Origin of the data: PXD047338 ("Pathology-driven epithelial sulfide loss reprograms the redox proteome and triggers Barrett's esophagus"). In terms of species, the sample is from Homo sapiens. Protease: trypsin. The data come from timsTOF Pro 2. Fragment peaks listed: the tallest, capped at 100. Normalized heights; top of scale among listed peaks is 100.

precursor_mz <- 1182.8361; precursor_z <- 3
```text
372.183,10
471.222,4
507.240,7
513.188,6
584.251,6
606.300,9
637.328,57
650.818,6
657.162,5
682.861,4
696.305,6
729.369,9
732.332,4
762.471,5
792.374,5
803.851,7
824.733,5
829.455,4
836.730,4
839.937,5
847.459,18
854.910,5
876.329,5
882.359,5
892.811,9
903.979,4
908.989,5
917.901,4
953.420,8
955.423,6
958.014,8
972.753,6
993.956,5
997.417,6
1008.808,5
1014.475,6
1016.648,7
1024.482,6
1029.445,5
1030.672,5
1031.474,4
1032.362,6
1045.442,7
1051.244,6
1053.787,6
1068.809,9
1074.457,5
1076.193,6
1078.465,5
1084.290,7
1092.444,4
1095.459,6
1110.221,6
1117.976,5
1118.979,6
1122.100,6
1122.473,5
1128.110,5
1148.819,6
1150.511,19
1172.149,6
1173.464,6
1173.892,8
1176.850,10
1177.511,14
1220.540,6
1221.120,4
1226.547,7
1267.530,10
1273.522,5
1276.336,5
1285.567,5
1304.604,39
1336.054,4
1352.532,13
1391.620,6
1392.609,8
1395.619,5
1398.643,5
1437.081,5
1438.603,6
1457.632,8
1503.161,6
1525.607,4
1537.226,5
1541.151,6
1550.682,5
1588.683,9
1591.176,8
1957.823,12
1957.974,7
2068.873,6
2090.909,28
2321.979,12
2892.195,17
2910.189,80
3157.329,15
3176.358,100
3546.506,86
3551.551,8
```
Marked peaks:
ion	m/z
b4	372.183
y5	507.240
internal PVEEE	584.251
y6	606.300
b7	637.328
y13++	696.305
y16++	803.851
b9-H2O	829.455
b9	847.459
y19++	953.420
b10	1014.475
y21++	1045.442
parent-H2O+++	1176.850
b12	1226.547
y12	1304.604
y13	1391.620
b15	1457.632
y16-H2O	1588.683
b25-H2O	2321.979
y29-H2O	2892.195
y29	2910.189
y32-H2O	3157.329
parent	3546.506
Sequence: ATAQPPAPLS(ph)PDSGSPSPDSGSASPVEEEDVGSSEK
Confidence: weak
Runners-up: ATAQPPAPLSPDSGS(ph)PSPDSGSASPVEEEDVGSSEK (very weak); ATAQPPAPLSPDS(ph)GSPSPDSGSASPVEEEDVGSSEK (very weak)
These differ only in where the modification sits.
Taxon: Homo sapiens
Observed mass: 3545.486 Da